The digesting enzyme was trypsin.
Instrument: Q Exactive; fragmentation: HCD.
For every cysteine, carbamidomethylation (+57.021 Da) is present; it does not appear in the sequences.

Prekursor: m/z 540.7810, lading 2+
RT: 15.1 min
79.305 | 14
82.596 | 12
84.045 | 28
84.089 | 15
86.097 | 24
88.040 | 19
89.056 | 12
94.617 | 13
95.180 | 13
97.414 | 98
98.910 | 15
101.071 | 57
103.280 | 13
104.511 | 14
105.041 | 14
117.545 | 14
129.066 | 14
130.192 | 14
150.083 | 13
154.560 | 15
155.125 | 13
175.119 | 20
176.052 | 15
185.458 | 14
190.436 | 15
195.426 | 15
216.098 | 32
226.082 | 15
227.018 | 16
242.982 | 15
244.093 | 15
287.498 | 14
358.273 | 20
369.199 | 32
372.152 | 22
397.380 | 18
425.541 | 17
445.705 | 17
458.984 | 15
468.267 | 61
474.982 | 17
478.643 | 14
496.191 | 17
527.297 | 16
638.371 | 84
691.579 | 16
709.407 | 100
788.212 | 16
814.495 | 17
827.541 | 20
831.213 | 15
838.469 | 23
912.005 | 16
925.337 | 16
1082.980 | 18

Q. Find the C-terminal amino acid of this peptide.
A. R (arginine).

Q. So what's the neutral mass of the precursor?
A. With 1.00728 as the proton mass, (m/z − 1.00728) × 2 = 1079.547 Da.

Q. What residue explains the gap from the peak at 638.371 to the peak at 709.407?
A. The gap comes to 71.036. The residue that fits is alanine (A), residue mass 71.037.

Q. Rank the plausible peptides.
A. NEQAGLVGHR (prob. 0.99)

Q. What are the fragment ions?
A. y_1 +R 175.119; y_3 +GH 369.199; y_4 +V 468.267; y_6 +GL 638.371; y_7 +A 709.407; b_2 +NE 244.093; b_3 +Q 372.152; b_2-H2O 226.082; a_2 216.098; imm E-H2O 84.045; imm L/I 86.097; imm Q 101.071

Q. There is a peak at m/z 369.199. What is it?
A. The peak at m/z 369.199 is y_3: the last 3 residues (GHR), charge 1+.

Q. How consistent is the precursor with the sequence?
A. The calculated m/z comes out at 540.7809, for an error of +0.2 ppm.